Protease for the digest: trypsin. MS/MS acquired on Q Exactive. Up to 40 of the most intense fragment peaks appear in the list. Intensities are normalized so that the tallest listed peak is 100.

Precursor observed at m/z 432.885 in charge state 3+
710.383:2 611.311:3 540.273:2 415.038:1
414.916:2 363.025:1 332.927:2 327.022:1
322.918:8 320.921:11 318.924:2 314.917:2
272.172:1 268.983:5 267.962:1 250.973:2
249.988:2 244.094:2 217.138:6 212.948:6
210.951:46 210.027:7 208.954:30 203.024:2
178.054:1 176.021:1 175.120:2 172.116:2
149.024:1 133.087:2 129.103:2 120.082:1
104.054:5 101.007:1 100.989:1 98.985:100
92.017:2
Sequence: MIENVVAHMPR
Assignment confidence: 0.60
Could also be: anything else (prob. 0.40)
Neutral mass: 1295.633 Da
Labelled peaks:
- immonium M, 104.054
- y1, 175.120
- a2, 217.138
- y2, 272.172
- y4, 540.273
- y5, 611.311
- y6, 710.383